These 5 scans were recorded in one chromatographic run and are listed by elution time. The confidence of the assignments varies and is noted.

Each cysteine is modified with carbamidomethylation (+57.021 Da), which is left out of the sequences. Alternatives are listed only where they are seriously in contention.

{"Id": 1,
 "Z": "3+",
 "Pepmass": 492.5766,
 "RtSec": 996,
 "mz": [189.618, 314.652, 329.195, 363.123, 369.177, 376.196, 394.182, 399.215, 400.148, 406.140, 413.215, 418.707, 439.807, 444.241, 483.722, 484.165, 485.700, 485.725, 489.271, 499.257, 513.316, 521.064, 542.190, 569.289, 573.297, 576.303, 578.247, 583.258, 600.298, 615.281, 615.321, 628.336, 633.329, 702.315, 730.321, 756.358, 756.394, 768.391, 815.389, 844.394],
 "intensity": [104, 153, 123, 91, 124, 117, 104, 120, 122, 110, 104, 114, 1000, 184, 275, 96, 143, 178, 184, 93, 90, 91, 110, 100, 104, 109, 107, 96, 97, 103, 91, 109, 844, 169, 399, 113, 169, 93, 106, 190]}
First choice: no reliable match

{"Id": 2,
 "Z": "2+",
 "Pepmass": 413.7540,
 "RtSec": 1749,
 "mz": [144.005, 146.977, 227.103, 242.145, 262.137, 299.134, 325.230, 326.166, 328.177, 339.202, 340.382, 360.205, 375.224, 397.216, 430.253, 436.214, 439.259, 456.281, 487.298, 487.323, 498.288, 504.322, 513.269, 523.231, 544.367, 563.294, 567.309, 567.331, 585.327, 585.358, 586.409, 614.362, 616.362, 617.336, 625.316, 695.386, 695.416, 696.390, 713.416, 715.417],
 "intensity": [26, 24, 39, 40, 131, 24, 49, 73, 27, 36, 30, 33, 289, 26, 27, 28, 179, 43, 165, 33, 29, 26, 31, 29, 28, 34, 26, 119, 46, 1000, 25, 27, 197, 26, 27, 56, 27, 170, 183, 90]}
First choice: IQPILDK
Est. probability: 0.75
Runners-up: another sequence or form - 0.25
Ions assigned:
* 262.137 = y2
* 339.202 = b3
* 375.224 = y3
* 585.358 = y5
* 695.416 = y6-H2O
* 696.390 = y6-NH3
* 713.416 = y6

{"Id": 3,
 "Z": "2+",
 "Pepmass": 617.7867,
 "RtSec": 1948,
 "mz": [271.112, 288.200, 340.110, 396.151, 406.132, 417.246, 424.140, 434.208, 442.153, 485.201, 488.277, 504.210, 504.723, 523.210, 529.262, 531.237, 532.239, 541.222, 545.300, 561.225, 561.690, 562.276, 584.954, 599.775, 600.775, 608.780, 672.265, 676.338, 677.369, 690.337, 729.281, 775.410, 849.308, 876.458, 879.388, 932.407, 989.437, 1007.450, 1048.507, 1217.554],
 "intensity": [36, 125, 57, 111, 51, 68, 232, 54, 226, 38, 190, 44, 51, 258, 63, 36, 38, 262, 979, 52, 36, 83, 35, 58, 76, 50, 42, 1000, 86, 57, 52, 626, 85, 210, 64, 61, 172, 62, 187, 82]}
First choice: SADWTEELGAR
Est. probability: 0.35
Runners-up: NLQDAMQVCR - 0.25; another sequence or form - 0.40
The evidence is split between these peptides.
Ions assigned for the leading candidate:
* 545.300 = y5
* 561.225 = b5
* 608.780 = precursor-H2O++
* 672.265 = b6-H2O
* 932.407 = b8
* 989.437 = b9

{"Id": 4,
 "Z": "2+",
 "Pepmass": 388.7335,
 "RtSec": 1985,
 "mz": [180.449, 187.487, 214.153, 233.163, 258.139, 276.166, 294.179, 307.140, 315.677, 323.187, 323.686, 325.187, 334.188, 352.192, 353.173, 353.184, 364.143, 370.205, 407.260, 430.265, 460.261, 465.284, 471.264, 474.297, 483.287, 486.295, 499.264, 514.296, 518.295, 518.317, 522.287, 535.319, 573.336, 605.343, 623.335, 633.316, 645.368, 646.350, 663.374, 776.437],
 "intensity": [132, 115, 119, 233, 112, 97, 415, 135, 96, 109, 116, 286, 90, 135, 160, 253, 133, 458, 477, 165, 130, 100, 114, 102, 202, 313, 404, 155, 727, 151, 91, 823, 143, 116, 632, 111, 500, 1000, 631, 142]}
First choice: unassigned

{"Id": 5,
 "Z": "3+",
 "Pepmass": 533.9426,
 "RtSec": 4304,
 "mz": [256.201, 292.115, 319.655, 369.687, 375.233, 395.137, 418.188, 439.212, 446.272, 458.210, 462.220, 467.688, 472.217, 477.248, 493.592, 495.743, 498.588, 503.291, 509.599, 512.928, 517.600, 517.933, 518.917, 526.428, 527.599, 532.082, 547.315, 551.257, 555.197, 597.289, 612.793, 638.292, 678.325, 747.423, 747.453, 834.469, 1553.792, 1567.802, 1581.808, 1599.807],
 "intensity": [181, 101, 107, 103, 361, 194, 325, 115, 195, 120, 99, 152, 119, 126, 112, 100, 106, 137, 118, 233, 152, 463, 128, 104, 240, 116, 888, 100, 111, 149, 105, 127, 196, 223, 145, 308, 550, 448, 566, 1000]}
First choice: no peptide assigned

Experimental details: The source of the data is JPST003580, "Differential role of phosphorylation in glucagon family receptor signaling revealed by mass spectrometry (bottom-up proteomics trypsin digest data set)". The biological source of the sample is Homo sapiens. Sample conditions: strain: FreeStyle 293-F; material: cells; treatment: vehicle (DMSO); time: 10 min. The protease used was trypsin.